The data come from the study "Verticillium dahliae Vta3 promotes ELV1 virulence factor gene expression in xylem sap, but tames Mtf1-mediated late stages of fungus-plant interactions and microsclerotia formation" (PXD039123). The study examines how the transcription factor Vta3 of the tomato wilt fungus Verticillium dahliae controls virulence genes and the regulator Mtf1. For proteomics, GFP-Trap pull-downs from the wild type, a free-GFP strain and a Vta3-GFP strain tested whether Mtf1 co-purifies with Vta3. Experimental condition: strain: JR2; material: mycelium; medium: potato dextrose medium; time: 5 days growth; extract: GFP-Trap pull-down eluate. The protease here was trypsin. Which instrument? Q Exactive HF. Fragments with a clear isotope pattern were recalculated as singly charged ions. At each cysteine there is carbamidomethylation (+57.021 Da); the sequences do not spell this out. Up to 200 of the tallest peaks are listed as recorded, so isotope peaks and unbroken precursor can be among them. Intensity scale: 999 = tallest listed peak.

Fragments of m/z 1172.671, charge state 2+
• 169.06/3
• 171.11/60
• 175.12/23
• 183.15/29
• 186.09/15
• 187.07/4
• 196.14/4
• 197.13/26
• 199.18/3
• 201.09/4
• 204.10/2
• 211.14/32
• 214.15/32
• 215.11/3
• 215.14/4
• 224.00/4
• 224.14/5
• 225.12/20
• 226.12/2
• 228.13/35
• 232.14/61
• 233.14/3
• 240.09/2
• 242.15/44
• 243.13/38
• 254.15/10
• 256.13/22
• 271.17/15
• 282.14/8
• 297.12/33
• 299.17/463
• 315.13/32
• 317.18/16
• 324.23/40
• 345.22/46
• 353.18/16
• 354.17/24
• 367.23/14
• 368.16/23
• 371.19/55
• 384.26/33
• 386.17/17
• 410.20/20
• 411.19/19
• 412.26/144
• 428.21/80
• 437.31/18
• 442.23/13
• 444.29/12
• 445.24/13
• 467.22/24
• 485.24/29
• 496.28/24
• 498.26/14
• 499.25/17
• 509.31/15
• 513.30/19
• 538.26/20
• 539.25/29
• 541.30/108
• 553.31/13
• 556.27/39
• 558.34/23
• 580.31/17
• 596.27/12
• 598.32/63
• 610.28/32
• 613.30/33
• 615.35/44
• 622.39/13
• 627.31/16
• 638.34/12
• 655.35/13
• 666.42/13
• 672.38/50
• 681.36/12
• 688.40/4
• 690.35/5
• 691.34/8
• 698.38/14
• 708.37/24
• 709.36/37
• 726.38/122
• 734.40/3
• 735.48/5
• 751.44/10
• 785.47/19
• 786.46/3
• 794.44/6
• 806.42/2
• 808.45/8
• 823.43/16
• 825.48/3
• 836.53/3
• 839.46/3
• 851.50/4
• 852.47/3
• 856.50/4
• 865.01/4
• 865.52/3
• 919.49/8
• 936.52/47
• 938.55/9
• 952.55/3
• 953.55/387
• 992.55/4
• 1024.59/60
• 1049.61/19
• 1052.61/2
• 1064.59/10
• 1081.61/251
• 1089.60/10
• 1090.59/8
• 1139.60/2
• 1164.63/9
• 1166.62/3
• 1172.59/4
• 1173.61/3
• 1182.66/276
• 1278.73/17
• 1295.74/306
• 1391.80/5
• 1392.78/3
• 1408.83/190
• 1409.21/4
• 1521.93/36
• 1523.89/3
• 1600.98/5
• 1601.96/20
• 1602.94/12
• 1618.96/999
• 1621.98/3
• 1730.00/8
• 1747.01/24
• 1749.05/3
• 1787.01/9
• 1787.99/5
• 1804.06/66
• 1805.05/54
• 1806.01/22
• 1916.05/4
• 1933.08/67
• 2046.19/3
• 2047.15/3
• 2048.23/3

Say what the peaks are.
y1 175.12, y2 232.14, y3 345.22, y4 444.29, y5 558.34, y6 672.38, y7 785.47, y8 856.50, y9 953.55, y10 1024.59, y11 1081.61, y12 1182.66, y13 1295.74, y14 1408.83, y15 1521.93, y16 1618.96, y17 1747.01, y18 1804.06, y19 1933.08, y20 2046.19, b2 171.11, b3 299.17, b4 412.26, b5 541.30, b6 598.32, b7 726.38, b8 823.43, b9 936.52, b10 1049.61, b14 1391.80, b18 1787.01, y2-17 215.11, y6-17 655.35, y11-17 1064.59, y13-17 1278.73, y17-17 1730.00, y17-18^2+ 865.01, y19-17 1916.05, b3-17 282.14, b6-18 580.31, b7-18 708.37, b7-17 709.36, b9-17 919.49, a4 384.26, a5 513.30, a7 698.38, EG-18 internal 169.06, PI-28 internal 183.15, GQ internal 186.09, EG internal 187.07, LT-18 internal 197.13, PI internal 211.14, QI-28 internal 214.15, LT internal 215.14, IE-18 internal 225.12, QP internal 226.12, VQ internal 228.13, QI internal 242.15, IE internal 243.13, EGQ-18 internal 297.12, EGQ internal 315.13, PII internal 324.23, QIE-18 internal 353.18, QIE internal 371.19, QIEG internal 428.21, PIIL internal 437.31, y2 M+1 233.14, y18 M+1 1805.05

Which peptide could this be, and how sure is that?
- AVQIEGQPIILTGAPALNNVLGR, 0.99

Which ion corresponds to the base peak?
m/z 1618.96 is identified as y16, representing the last 16 residues (PIILTGAPALNNVLGR), charge 1+.

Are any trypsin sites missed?
Missed cleavages: none.